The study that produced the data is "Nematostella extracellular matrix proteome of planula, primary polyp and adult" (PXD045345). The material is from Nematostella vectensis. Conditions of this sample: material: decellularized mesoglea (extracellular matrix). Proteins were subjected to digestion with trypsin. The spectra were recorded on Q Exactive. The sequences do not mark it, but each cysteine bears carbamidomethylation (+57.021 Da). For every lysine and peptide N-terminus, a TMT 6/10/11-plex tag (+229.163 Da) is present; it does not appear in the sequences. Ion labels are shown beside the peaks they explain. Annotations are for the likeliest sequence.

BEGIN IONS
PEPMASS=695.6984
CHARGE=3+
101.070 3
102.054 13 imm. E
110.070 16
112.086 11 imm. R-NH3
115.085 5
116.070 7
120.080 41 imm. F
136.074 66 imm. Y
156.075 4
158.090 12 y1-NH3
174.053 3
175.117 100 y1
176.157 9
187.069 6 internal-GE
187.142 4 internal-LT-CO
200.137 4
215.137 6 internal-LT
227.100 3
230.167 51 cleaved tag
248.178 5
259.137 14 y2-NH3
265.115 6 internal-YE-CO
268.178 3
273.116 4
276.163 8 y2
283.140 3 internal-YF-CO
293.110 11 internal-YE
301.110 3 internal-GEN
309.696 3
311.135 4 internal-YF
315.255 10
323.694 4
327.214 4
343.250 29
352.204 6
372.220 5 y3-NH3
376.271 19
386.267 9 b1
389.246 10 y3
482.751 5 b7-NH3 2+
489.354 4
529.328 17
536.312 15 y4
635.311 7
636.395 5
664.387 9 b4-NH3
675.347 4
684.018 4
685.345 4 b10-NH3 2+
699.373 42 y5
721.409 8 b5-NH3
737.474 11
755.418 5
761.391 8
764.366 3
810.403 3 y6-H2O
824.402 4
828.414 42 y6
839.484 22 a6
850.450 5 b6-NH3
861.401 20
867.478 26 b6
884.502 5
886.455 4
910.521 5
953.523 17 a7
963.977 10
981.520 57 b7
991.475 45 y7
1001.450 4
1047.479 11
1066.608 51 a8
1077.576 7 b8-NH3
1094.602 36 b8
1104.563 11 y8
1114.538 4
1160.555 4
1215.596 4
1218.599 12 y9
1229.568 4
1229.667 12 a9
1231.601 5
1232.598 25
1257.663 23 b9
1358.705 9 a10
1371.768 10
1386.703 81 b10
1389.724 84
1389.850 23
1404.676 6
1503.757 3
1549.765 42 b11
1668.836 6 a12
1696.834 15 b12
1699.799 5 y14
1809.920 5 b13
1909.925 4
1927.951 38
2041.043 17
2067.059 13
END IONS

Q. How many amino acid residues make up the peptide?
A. 15 residues in total.

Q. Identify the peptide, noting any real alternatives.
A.
- RPPTGENLYEYFLTR (99%)

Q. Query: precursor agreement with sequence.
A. Referenced to the computed m/z of 695.7037, the error is -7.7 ppm.

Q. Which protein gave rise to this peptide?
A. AAA+ ATPase domain-containing protein (NEMVEDRAFT_v1g171736, A7SKZ5), residues 3052 to 3066.

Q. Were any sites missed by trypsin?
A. The peptide contains none.